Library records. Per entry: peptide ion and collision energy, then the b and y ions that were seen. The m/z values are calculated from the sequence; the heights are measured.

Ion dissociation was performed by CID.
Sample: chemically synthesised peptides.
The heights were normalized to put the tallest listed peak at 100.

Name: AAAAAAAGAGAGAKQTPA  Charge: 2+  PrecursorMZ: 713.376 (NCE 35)
MZ=668.852; height=100; assignment=b17^2
MZ=672.367; height=68; assignment=y7
MZ=800.426; height=54; assignment=y9
MZ=754.384; height=51; assignment=b11
MZ=626.326; height=45; assignment=b9
MZ=683.347; height=41; assignment=b10
MZ=615.346; height=35; assignment=y6
MZ=928.485; height=34; assignment=y11
MZ=1239.644; height=32; assignment=b16
MZ=811.406; height=28; assignment=b12
MZ=620.326; height=28; assignment=b16^2
MZ=677.857; height=27; assignment=y17^2
MZ=642.339; height=21; assignment=y16^2
MZ=743.405; height=19; assignment=y8
MZ=498.267; height=18; assignment=b7
MZ=871.463; height=17; assignment=y10
MZ=356.193; height=14; assignment=b5
MZ=555.289; height=14; assignment=b8
MZ=427.230; height=13; assignment=b6
MZ=999.522; height=12; assignment=y12
MZ=571.302; height=12; assignment=y14^2
MZ=1070.559; height=10; assignment=y13
MZ=285.156; height=10; assignment=b4
MZ=1141.596; height=7; assignment=y14
MZ=1138.596; height=4; assignment=b15
MZ=882.443; height=3; assignment=b13
MZ=544.309; height=3; assignment=y5
MZ=1010.538; height=3; assignment=b14
MZ=505.773; height=2; assignment=b14^2
MZ=500.265; height=2; assignment=y12^2
MZ=288.155; height=2; assignment=y3
MZ=416.214; height=1; assignment=y4
MZ=214.119; height=1; assignment=b3
MZ=1336.697; height=1; assignment=b17
MZ=1354.707; height=1; assignment=y17

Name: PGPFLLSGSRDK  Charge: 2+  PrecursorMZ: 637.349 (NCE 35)
MZ=560.311; height=100; assignment=y10^2
MZ=762.410; height=74; assignment=y7
MZ=564.296; height=59; assignment=b11^2
MZ=649.326; height=54; assignment=y6
MZ=588.822; height=49; assignment=y11^2
MZ=512.287; height=45; assignment=b5
MZ=625.371; height=33; assignment=b6
MZ=562.294; height=32; assignment=y5
MZ=875.495; height=25; assignment=y8
MZ=399.203; height=18; assignment=b4
MZ=1127.584; height=12; assignment=b11
MZ=712.403; height=8; assignment=b7
MZ=1012.557; height=6; assignment=b10
MZ=1022.563; height=6; assignment=y9
MZ=506.782; height=6; assignment=b10^2
MZ=505.273; height=5; assignment=y4
MZ=1119.616; height=4; assignment=y10
MZ=262.140; height=3; assignment=y2
MZ=1176.637; height=3; assignment=y11
MZ=418.241; height=3; assignment=y3
MZ=252.134; height=3; assignment=b3
MZ=438.251; height=2; assignment=y8^2
MZ=856.456; height=1; assignment=b9
MZ=769.424; height=1; assignment=b8
MZ=325.167; height=1; assignment=y6^2

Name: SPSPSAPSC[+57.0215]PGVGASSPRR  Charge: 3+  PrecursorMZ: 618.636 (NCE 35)
MZ=791.891; height=100; assignment=y16^2
MZ=664.330; height=85; assignment=y13^2
MZ=743.365; height=22; assignment=y15^2
MZ=699.849; height=16; assignment=y14^2
MZ=443.746; height=8; assignment=y9^2
MZ=527.246; height=5; assignment=b6
MZ=272.124; height=3; assignment=b3
MZ=185.092; height=3; assignment=b2
MZ=492.273; height=3; assignment=y10^2
MZ=840.394; height=2; assignment=b18^2
MZ=572.288; height=2; assignment=y11^2
MZ=602.337; height=2; assignment=y5
MZ=456.209; height=1; assignment=b5
MZ=673.374; height=1; assignment=y6
MZ=365.701; height=1; assignment=y7^2
MZ=369.177; height=1; assignment=b4
MZ=871.361; height=1; assignment=b9
MZ=301.672; height=1; assignment=y5^2
MZ=730.395; height=1; assignment=y7
MZ=829.464; height=1; assignment=y8
MZ=515.305; height=1; assignment=y4
MZ=428.273; height=1; assignment=y3
MZ=883.934; height=1; assignment=y18^2
MZ=258.156; height=1; assignment=y4^2
MZ=415.236; height=1; assignment=y8^2
MZ=1025.436; height=1; assignment=b11
MZ=886.485; height=1; assignment=y9
MZ=331.220; height=1; assignment=y2
MZ=983.538; height=1; assignment=y10
MZ=1124.504; height=1; assignment=b12
MZ=337.191; height=1; assignment=y6^2
MZ=624.299; height=1; assignment=b7
MZ=615.804; height=1; assignment=y12^2
MZ=175.119; height=1; assignment=y1
MZ=214.640; height=1; assignment=y3^2
MZ=1181.526; height=1; assignment=b13
MZ=1339.595; height=1; assignment=b15
MZ=1252.563; height=1; assignment=b14

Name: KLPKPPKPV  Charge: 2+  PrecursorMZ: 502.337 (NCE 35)
MZ=762.487; height=100; assignment=y7
MZ=438.289; height=28; assignment=y8^2
MZ=381.747; height=20; assignment=y7^2
MZ=789.535; height=20; assignment=b7
MZ=215.139; height=15; assignment=y2
MZ=537.340; height=15; assignment=y5
MZ=242.186; height=15; assignment=b2
MZ=875.571; height=13; assignment=y8
MZ=443.797; height=8; assignment=b8^2
MZ=467.334; height=4; assignment=b4
MZ=665.434; height=2; assignment=y6
MZ=395.271; height=2; assignment=b7^2
MZ=333.221; height=2; assignment=y6^2
MZ=339.239; height=1; assignment=b3
MZ=661.440; height=1; assignment=b6
MZ=440.287; height=1; assignment=y4
MZ=343.234; height=1; assignment=y3
MZ=886.587; height=1; assignment=b8
MZ=564.387; height=1; assignment=b5
MZ=269.173; height=1; assignment=y5^2
MZ=220.647; height=1; assignment=y4^2
MZ=282.697; height=1; assignment=b5^2
MZ=331.223; height=1; assignment=b6^2

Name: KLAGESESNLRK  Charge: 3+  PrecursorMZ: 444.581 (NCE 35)
MZ=602.320; height=100; assignment=y11^2
MZ=545.778; height=63; assignment=y10^2
MZ=309.190; height=25; assignment=y5^2
MZ=417.227; height=17; assignment=y7^2
MZ=593.315; height=10; assignment=b11^2
MZ=510.259; height=9; assignment=y9^2
MZ=617.373; height=7; assignment=y5
MZ=715.362; height=6; assignment=b7
MZ=499.287; height=4; assignment=b5
MZ=416.298; height=4; assignment=y3
MZ=530.341; height=3; assignment=y4
MZ=303.214; height=2; assignment=y2
MZ=586.320; height=2; assignment=b6
MZ=242.186; height=2; assignment=b2
MZ=147.113; height=2; assignment=y1
MZ=833.448; height=1; assignment=y7
MZ=265.674; height=1; assignment=y4^2
MZ=746.416; height=1; assignment=y6
MZ=401.701; height=1; assignment=b8^2
MZ=373.711; height=1; assignment=y6^2
MZ=370.245; height=1; assignment=b4
MZ=157.115; height=1; assignment=b3^2
MZ=313.223; height=1; assignment=b3
MZ=962.490; height=1; assignment=y8
MZ=1019.512; height=1; assignment=y9
MZ=515.264; height=1; assignment=b10^2
MZ=916.437; height=1; assignment=b9
MZ=802.394; height=1; assignment=b8
MZ=358.185; height=1; assignment=b7^2
MZ=208.653; height=1; assignment=y3^2
MZ=185.626; height=1; assignment=b4^2

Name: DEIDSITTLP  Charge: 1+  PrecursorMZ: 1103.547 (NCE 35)
MZ=988.483; height=100; assignment=b9
MZ=988.520; height=100; assignment=y9
MZ=875.399; height=7; assignment=b8
MZ=673.304; height=2; assignment=b6
MZ=774.352; height=1; assignment=b7
MZ=631.366; height=1; assignment=y6
MZ=859.477; height=1; assignment=y8
MZ=560.220; height=1; assignment=b5
MZ=746.393; height=1; assignment=y7
MZ=358.161; height=1; assignment=b3
MZ=544.334; height=1; assignment=y5
MZ=473.188; height=1; assignment=b4
MZ=431.250; height=1; assignment=y4
MZ=330.202; height=1; assignment=y3

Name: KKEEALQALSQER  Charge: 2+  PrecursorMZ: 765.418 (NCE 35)
MZ=701.370; height=100; assignment=y12^2
MZ=703.373; height=40; assignment=y6
MZ=1273.638; height=35; assignment=y11
MZ=632.336; height=27; assignment=y5
MZ=1015.553; height=27; assignment=y9
MZ=699.404; height=24; assignment=b6
MZ=831.432; height=24; assignment=y7
MZ=519.252; height=23; assignment=y4
MZ=1144.596; height=21; assignment=y10
MZ=944.516; height=20; assignment=y8
MZ=1355.717; height=16; assignment=b12
MZ=1011.583; height=15; assignment=b9
MZ=637.323; height=14; assignment=y11^2
MZ=827.462; height=9; assignment=b7
MZ=898.499; height=8; assignment=b8
MZ=678.362; height=7; assignment=b12^2
MZ=586.320; height=6; assignment=b5
MZ=515.282; height=6; assignment=b4
MZ=1401.733; height=5; assignment=y12
MZ=432.220; height=5; assignment=y3
MZ=304.162; height=5; assignment=y2
MZ=613.841; height=5; assignment=b11^2
MZ=1098.615; height=4; assignment=b10
MZ=386.240; height=3; assignment=b3
MZ=352.190; height=3; assignment=y6^2
MZ=506.295; height=3; assignment=b9^2
MZ=416.220; height=3; assignment=y7^2
MZ=257.197; height=3; assignment=b2
MZ=472.762; height=2; assignment=y8^2
MZ=414.235; height=1; assignment=b7^2
MZ=350.205; height=1; assignment=b6^2
MZ=508.280; height=1; assignment=y9^2

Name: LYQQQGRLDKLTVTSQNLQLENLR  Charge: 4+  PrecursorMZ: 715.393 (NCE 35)
MZ=987.524; height=100; assignment=b17^2
MZ=987.537; height=100; assignment=b8
MZ=772.431; height=96; assignment=y6
MZ=772.433; height=96; assignment=b13^2
MZ=644.373; height=94; assignment=y5
MZ=658.685; height=76; assignment=b17^3
MZ=531.289; height=50; assignment=y4
MZ=776.760; height=49; assignment=b20^3
MZ=733.413; height=43; assignment=y19^3
MZ=930.502; height=37; assignment=b16^2
MZ=1044.066; height=26; assignment=b18^2
MZ=1108.095; height=24; assignment=b19^2
MZ=895.484; height=22; assignment=b23^3
MZ=857.789; height=21; assignment=b22^3
MZ=885.515; height=19; assignment=y7
MZ=866.473; height=19; assignment=b15^2
MZ=672.375; height=16; assignment=b11^2
MZ=620.671; height=14; assignment=b16^3
MZ=402.246; height=12; assignment=y3
MZ=999.558; height=10; assignment=y8
MZ=819.775; height=10; assignment=b21^3
MZ=1099.616; height=9; assignment=y19^2
MZ=386.719; height=9; assignment=y6^2
MZ=822.957; height=9; assignment=b14^2
MZ=443.261; height=8; assignment=y7^2
MZ=936.513; height=7; assignment=y16^2
MZ=662.372; height=7; assignment=y17^3
MZ=500.283; height=7; assignment=y8^2
MZ=814.952; height=7; assignment=y14^2
MZ=818.786; height=6; assignment=y21^3
MZ=722.899; height=6; assignment=b12^2
MZ=874.453; height=5; assignment=b7
MZ=661.330; height=5; assignment=b5
MZ=533.272; height=4; assignment=b4
MZ=577.984; height=4; assignment=b15^3
MZ=551.786; height=4; assignment=b9^2
MZ=322.690; height=4; assignment=y5^2
MZ=915.826; height=4; assignment=y23^3
MZ=288.203; height=4; assignment=y2
MZ=615.833; height=4; assignment=b10^2
MZ=564.312; height=3; assignment=y9^2
MZ=993.055; height=3; assignment=y17^2
MZ=1102.564; height=3; assignment=b9
MZ=586.335; height=3; assignment=y15^3
MZ=758.410; height=3; assignment=y13^2
MZ=878.999; height=2; assignment=y15^2
MZ=548.974; height=2; assignment=b14^3
MZ=437.730; height=2; assignment=b7^2
MZ=494.272; height=2; assignment=b8^2
MZ=515.291; height=2; assignment=b13^3
MZ=410.891; height=1; assignment=b10^3
MZ=448.586; height=1; assignment=b11^3
MZ=718.352; height=1; assignment=b6
MZ=277.155; height=1; assignment=b2
MZ=405.213; height=1; assignment=b3
MZ=861.472; height=1; assignment=y22^3
MZ=482.268; height=1; assignment=b12^3
MZ=1229.158; height=1; assignment=b21^2
MZ=1127.617; height=1; assignment=y9
MZ=1164.637; height=1; assignment=b20^2
MZ=266.148; height=1; assignment=y4^2
MZ=1163.646; height=1; assignment=y20^2
MZ=1230.659; height=1; assignment=b10
MZ=1343.743; height=1; assignment=b11
MZ=1291.704; height=1; assignment=y22^2

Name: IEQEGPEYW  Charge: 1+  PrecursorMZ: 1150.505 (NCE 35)
MZ=946.415; height=100; assignment=b8
MZ=908.378; height=33; assignment=y7
MZ=651.277; height=31; assignment=y5
MZ=594.256; height=27; assignment=y4
MZ=783.352; height=18; assignment=b7
MZ=780.320; height=17; assignment=y6
MZ=368.160; height=5; assignment=y2
MZ=557.257; height=2; assignment=b5
MZ=500.235; height=2; assignment=b4
MZ=1037.421; height=2; assignment=y8
MZ=654.309; height=1; assignment=b6
MZ=371.193; height=1; assignment=b3
MZ=497.203; height=1; assignment=y3

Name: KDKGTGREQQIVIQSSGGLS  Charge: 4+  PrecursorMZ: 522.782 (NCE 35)
MZ=623.997; height=100; assignment=b18^3
MZ=485.276; height=14; assignment=b13^3
MZ=621.333; height=14; assignment=b11^2
MZ=670.868; height=13; assignment=b12^2
MZ=447.581; height=8; assignment=b12^3
MZ=556.972; height=6; assignment=b15^3
MZ=654.008; height=6; assignment=y19^3
MZ=414.558; height=5; assignment=b11^3
MZ=507.241; height=4; assignment=y6
MZ=604.990; height=4; assignment=b17^3
MZ=527.962; height=4; assignment=b14^3
MZ=935.492; height=3; assignment=b18^2
MZ=500.762; height=3; assignment=b9^2
MZ=727.410; height=3; assignment=b13^2
MZ=635.299; height=3; assignment=y7
MZ=748.384; height=2; assignment=y8
MZ=376.863; height=1; assignment=b10^3
MZ=420.209; height=1; assignment=y5
MZ=564.791; height=1; assignment=b10^2
MZ=615.666; height=1; assignment=y18^3
MZ=791.439; height=1; assignment=b14^2
MZ=333.177; height=1; assignment=y4
MZ=530.293; height=1; assignment=b5
MZ=219.134; height=1; assignment=y2
MZ=847.452; height=1; assignment=y9
MZ=830.437; height=1; assignment=y16^2
MZ=244.129; height=1; assignment=b2
MZ=294.161; height=1; assignment=b6^2
MZ=429.246; height=1; assignment=b4
MZ=372.212; height=1; assignment=b7^2
MZ=372.224; height=1; assignment=b3
MZ=743.416; height=1; assignment=b7
MZ=334.177; height=1; assignment=b9^3
MZ=248.477; height=1; assignment=b7^3
MZ=276.155; height=1; assignment=y3
MZ=291.491; height=1; assignment=b8^3
MZ=834.955; height=1; assignment=b15^2
MZ=215.126; height=1; assignment=b4^2
MZ=779.913; height=1; assignment=y15^2
MZ=751.402; height=1; assignment=y14^2
MZ=878.471; height=1; assignment=b16^2
MZ=906.982; height=1; assignment=b17^2
MZ=872.458; height=1; assignment=b8
MZ=960.536; height=1; assignment=y10
MZ=265.650; height=1; assignment=b5^2
MZ=196.443; height=1; assignment=b6^3
MZ=922.995; height=1; assignment=y18^2
MZ=1128.576; height=1; assignment=b10
MZ=1000.517; height=1; assignment=b9

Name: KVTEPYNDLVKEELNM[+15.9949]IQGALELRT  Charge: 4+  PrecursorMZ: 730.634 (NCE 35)
MZ=934.156; height=100; assignment=b24^3
MZ=960.475; height=80; assignment=b16^2
MZ=721.033; height=62; assignment=b18^3
MZ=718.377; height=56; assignment=b6
MZ=702.414; height=54; assignment=y6
MZ=708.872; height=49; assignment=b12^2
MZ=678.347; height=44; assignment=b17^3
MZ=759.436; height=43; assignment=y7
MZ=887.495; height=40; assignment=y8
MZ=640.652; height=37; assignment=b16^3
MZ=1017.017; height=35; assignment=b17^2
MZ=696.705; height=30; assignment=y18^3
MZ=763.719; height=30; assignment=b20^3
MZ=631.332; height=27; assignment=y11^2
MZ=631.377; height=27; assignment=y5
MZ=829.935; height=27; assignment=b14^2
MZ=844.428; height=26; assignment=b22^3
MZ=1000.579; height=17; assignment=y9
MZ=518.293; height=16; assignment=y4
MZ=801.414; height=14; assignment=b21^3
MZ=644.351; height=14; assignment=b11^2
MZ=658.363; height=14; assignment=y17^3
MZ=930.498; height=14; assignment=y16^2
MZ=389.251; height=12; assignment=y3
MZ=530.769; height=11; assignment=b9^2
MZ=1145.075; height=10; assignment=b20^2
MZ=773.393; height=10; assignment=b13^2
MZ=886.957; height=10; assignment=b15^2
MZ=276.167; height=8; assignment=y2
MZ=580.303; height=8; assignment=b10^2
MZ=1081.046; height=8; assignment=b18^2
MZ=591.640; height=7; assignment=b15^3
MZ=444.251; height=7; assignment=y8^2
MZ=821.425; height=6; assignment=y21^3
MZ=620.668; height=5; assignment=y16^3
MZ=864.439; height=5; assignment=y22^3
MZ=458.261; height=5; assignment=b4
MZ=832.420; height=5; assignment=b7
MZ=474.227; height=4; assignment=b8^2
MZ=947.447; height=4; assignment=b8
MZ=1044.554; height=4; assignment=y18^2
MZ=898.121; height=4; assignment=y23^3
MZ=555.314; height=4; assignment=b5
MZ=1060.531; height=4; assignment=b9
MZ=1109.557; height=4; assignment=b19^2
MZ=1231.633; height=4; assignment=y21^2
MZ=574.311; height=3; assignment=y10^2
MZ=380.222; height=3; assignment=y7^2
MZ=359.692; height=2; assignment=b6^2
MZ=472.917; height=2; assignment=b12^3
MZ=429.903; height=2; assignment=b11^3
MZ=228.171; height=2; assignment=b2
MZ=316.192; height=2; assignment=y5^2
MZ=1159.599; height=2; assignment=b10
MZ=1266.139; height=1; assignment=b22^2
MZ=1183.107; height=1; assignment=y20^2
MZ=1101.575; height=1; assignment=y19^2
MZ=1201.617; height=1; assignment=b21^2
MZ=1346.679; height=1; assignment=y23^2
MZ=1261.657; height=1; assignment=y11
MZ=1287.694; height=1; assignment=b11
MZ=1374.741; height=1; assignment=y12
MZ=351.711; height=1; assignment=y6^2
MZ=278.160; height=1; assignment=b5^2

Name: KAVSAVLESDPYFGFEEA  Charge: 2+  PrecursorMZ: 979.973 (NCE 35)
MZ=935.449; height=100; assignment=b17^2
MZ=1000.531; height=93; assignment=b10
MZ=959.415; height=91; assignment=y8
MZ=798.472; height=59; assignment=b8
MZ=1407.715; height=52; assignment=b13
MZ=1260.647; height=51; assignment=b12
MZ=669.429; height=45; assignment=b7
MZ=699.298; height=40; assignment=y6
MZ=885.504; height=39; assignment=b9
MZ=556.345; height=35; assignment=b6
MZ=1161.474; height=34; assignment=y10
MZ=870.928; height=34; assignment=b16^2
MZ=1403.600; height=31; assignment=y12
MZ=1290.516; height=30; assignment=y11
MZ=1074.442; height=26; assignment=y9
MZ=1611.805; height=21; assignment=b15
MZ=806.406; height=18; assignment=b15^2
MZ=862.362; height=12; assignment=y7
MZ=1464.737; height=10; assignment=b14
MZ=552.230; height=9; assignment=y5
MZ=457.277; height=8; assignment=b5
MZ=1660.738; height=7; assignment=y15
MZ=1502.669; height=5; assignment=y13
MZ=1097.584; height=5; assignment=b11
MZ=348.140; height=4; assignment=y3
MZ=1740.848; height=4; assignment=b16
MZ=495.209; height=4; assignment=y4
MZ=704.361; height=3; assignment=b13^2
MZ=386.240; height=3; assignment=b4
MZ=1573.706; height=2; assignment=y14
MZ=299.208; height=2; assignment=b3
MZ=1759.806; height=1; assignment=y16
MZ=549.295; height=1; assignment=b11^2
MZ=1830.843; height=1; assignment=y17
MZ=443.256; height=1; assignment=b9^2

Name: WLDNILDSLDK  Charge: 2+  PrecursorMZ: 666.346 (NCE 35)
MZ=1032.521; height=100; assignment=y9
MZ=690.367; height=58; assignment=y6
MZ=577.283; height=29; assignment=y5
MZ=642.325; height=24; assignment=b5
MZ=462.256; height=23; assignment=y4
MZ=917.494; height=18; assignment=y8
MZ=300.171; height=15; assignment=b2
MZ=870.436; height=12; assignment=b7
MZ=262.140; height=11; assignment=y2
MZ=803.451; height=10; assignment=y7
MZ=1145.605; height=9; assignment=y10
MZ=755.409; height=8; assignment=b6
MZ=415.198; height=7; assignment=b3
MZ=1185.579; height=6; assignment=b10
MZ=529.241; height=5; assignment=b4
MZ=1070.552; height=5; assignment=b9
MZ=375.224; height=4; assignment=y3
MZ=957.468; height=2; assignment=b8
MZ=573.306; height=2; assignment=y10^2
MZ=516.764; height=1; assignment=y9^2
MZ=459.251; height=1; assignment=y8^2
MZ=289.145; height=1; assignment=y5^2
MZ=402.229; height=1; assignment=y7^2